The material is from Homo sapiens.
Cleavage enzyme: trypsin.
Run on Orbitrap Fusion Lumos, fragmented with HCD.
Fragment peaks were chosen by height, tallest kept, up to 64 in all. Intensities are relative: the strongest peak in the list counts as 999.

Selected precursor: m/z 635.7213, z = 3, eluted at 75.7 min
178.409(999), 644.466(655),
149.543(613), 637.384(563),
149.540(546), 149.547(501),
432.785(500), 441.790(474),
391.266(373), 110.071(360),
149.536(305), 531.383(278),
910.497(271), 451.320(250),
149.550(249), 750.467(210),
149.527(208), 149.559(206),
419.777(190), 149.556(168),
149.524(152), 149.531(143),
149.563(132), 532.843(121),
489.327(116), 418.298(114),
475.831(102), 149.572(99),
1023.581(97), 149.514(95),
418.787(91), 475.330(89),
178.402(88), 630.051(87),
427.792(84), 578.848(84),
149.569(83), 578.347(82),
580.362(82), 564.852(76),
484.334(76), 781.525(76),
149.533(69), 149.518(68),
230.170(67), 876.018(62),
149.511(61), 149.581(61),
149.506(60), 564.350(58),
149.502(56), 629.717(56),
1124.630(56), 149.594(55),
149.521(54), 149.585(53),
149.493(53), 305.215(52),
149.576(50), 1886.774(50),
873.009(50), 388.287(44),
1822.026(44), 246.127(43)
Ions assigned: 451.320 y1 +K[+304.2071]; 580.362 y2 +E; 637.384 y3 +G; 750.467 y4 +L; 910.497 y5 +C[+57.0215]; 1023.581 y6 +I; 1124.630 y7 +T; 418.298 b1 +[+304.2071]-L; 531.383 b2 +L; 644.466 b3 +L; 781.525 b4 +H; 391.266 b4++; 441.790 b5++ +T; 578.347 b7++ +IC[+57.0215]; 432.785 b5-H2O++; 489.327 b6-H2O++; 629.717 precursor-H2O+++; 630.051 precursor-NH3+++; 110.071 immonium H; 305.215 whole tag; 578.848 b7++ 13C
Leading candidate: [+304.2071]-LLLHTIC[+57.0215]LGEK[+304.2071] (0.99)
Mods: a TMTpro tag on the N-terminus, carbamidomethylation on C7 and a TMTpro tag on K11; Elemental formula: C74[13C]14H151N17[15N]4O22S; Theoretical neutral mass: 1904.1414 Da; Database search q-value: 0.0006; Source protein: Nucleoplasmin-2 (NPM2, Q86SE8); Organism: Homo sapiens; Observed mass: 1904.142 Da; Order taken from the database: none